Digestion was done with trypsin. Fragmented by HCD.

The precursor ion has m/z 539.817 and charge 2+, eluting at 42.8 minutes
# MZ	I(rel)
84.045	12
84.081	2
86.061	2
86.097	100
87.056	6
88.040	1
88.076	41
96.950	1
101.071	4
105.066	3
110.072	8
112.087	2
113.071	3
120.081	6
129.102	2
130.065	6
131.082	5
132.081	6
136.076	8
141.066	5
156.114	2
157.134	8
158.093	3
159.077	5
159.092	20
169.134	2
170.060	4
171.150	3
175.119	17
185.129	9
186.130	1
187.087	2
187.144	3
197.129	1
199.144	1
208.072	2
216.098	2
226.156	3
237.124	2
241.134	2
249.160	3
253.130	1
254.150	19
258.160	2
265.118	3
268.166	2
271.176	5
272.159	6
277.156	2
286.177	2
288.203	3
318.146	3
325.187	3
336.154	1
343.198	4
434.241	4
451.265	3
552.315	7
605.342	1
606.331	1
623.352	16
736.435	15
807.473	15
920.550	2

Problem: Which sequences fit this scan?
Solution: GTIALATYLR (0.99)

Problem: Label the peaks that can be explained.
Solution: 175.12 -> y1 | 288.20 -> y2 | 451.27 -> y3 | 552.32 -> y4 | 623.35 -> y5 | 736.44 -> y6 | 807.47 -> y7 | 920.55 -> y8 | 159.08 -> b2 | 272.16 -> b3 | 343.20 -> b4 | 158.09 -> y1-NH3 | 271.18 -> y2-NH3 | 434.24 -> y3-NH3 | 605.34 -> y5-H2O | 606.33 -> y5-NH3 | 141.07 -> b2-H2O | 254.15 -> b3-H2O | 325.19 -> b4-H2O | 131.08 -> a2 | 157.13 -> internal-IA-CO | 185.13 -> internal-IA | 237.12 -> internal-TY-CO | 249.16 -> internal-YL-CO | 265.12 -> internal-TY | 268.17 -> internal-TIA-H2O | 277.16 -> internal-YL | 286.18 -> internal-TIA | 318.15 -> internal-ATY-H2O | 336.15 -> internal-ATY | 86.10 -> Imm-L/I | 112.09 -> Imm-R-NH3 | 136.08 -> Imm-Y | 186.13 -> internal-IA 13C

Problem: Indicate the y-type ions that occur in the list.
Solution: y1, y2, y3, y4, y5, y6, y7 and y8.

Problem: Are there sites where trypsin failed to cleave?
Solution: It has none.

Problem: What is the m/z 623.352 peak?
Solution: The m/z 623.352 peak is y5, meaning the last 5 residues (ATYLR), charge 1+.

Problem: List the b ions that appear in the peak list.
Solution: b2, b3 and b4.